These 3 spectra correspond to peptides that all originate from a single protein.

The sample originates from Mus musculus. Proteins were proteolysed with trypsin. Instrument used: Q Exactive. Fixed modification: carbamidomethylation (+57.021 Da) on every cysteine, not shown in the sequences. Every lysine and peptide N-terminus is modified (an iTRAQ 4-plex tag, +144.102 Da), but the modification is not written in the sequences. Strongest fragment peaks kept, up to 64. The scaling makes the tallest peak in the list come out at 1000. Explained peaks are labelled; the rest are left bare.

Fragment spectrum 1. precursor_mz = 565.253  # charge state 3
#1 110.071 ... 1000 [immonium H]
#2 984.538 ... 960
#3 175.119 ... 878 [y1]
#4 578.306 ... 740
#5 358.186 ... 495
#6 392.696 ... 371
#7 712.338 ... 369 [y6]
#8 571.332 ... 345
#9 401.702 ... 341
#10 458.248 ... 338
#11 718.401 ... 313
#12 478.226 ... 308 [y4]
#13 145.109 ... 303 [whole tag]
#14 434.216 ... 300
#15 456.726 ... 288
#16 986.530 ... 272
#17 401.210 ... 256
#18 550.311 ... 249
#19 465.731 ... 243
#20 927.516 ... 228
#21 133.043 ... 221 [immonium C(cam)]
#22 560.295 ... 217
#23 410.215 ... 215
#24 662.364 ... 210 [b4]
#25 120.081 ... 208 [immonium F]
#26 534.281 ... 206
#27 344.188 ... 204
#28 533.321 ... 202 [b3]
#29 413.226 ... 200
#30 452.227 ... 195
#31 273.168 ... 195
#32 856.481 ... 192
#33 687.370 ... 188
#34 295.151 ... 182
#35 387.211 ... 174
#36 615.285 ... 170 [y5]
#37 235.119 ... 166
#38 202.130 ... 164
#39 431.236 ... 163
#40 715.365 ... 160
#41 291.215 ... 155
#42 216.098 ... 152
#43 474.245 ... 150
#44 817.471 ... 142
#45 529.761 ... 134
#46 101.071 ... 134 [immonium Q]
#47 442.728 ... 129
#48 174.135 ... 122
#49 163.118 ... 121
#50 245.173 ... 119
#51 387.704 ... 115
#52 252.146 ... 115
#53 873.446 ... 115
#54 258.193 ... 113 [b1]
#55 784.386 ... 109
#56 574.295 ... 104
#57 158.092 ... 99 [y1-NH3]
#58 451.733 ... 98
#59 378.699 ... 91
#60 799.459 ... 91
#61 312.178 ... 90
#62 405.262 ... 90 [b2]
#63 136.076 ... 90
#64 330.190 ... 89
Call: LFQECCPHSTDR
Match confidence: highly likely
Not ruled out: none close

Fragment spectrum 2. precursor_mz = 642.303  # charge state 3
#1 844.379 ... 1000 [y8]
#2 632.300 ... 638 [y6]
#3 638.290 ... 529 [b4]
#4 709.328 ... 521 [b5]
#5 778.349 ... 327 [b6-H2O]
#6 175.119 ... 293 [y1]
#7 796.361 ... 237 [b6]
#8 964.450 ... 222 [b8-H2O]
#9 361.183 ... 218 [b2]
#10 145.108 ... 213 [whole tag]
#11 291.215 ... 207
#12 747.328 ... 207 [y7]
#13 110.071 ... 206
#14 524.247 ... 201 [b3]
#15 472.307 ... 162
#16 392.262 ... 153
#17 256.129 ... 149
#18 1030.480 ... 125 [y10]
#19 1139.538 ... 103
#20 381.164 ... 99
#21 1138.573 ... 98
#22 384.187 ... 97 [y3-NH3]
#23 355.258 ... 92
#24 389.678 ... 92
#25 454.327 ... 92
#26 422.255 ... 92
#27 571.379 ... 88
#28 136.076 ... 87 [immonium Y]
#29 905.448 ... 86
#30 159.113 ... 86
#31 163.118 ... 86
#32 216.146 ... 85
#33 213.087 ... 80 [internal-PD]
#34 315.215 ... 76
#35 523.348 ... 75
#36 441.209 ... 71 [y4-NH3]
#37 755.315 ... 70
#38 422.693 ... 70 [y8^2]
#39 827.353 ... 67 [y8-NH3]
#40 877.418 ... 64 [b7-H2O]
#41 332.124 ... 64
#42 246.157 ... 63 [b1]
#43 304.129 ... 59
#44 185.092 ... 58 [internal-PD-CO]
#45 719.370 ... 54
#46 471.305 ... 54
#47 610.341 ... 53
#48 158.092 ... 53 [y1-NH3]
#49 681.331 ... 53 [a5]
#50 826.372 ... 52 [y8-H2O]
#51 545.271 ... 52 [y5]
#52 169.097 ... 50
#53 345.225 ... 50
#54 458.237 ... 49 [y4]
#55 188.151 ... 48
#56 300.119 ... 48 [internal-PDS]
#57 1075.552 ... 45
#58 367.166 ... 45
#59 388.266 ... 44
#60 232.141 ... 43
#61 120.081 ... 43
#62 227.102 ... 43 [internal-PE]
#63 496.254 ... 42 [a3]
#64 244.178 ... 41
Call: TDYNASVSVPDSSGPER
Match confidence: almost certain
Not ruled out: none close

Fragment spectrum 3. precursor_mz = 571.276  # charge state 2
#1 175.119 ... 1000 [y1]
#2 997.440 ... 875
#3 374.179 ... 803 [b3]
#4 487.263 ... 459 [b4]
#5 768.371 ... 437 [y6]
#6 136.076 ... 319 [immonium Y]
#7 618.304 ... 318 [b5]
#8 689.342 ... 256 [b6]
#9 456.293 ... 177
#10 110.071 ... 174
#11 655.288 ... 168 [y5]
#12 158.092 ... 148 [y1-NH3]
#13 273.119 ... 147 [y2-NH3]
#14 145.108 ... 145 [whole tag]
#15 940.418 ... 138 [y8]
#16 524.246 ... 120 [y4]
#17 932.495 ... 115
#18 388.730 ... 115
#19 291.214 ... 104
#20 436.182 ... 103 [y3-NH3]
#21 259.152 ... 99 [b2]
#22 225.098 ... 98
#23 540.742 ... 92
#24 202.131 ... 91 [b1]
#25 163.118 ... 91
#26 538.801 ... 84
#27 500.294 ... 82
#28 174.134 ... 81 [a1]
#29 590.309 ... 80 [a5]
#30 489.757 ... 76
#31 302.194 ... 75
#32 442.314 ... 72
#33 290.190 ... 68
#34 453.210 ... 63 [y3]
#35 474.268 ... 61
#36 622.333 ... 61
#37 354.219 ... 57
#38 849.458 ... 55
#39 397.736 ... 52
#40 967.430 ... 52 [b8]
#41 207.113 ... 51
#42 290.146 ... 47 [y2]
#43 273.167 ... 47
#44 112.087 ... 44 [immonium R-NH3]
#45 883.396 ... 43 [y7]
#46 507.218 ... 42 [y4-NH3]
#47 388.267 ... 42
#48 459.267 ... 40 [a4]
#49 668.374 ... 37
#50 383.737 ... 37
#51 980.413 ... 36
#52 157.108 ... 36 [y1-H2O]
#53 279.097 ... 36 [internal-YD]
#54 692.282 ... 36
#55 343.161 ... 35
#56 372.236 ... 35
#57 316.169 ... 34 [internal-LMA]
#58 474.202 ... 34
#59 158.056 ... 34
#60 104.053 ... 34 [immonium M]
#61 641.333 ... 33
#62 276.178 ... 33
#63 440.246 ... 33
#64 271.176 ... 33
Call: GGDLMAYDR
Match confidence: almost certain
Not ruled out: none close

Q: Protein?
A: Heterogeneous nuclear ribonucleoprotein K (Hnrnpk, P61979).

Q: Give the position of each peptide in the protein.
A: TDYNASVSVPDSSGPER (70-86), LFQECCPHSTDR (180-191), GGDLMAYDR (317-325).

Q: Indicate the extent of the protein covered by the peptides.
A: 38 of 463 residues; coverage 8%.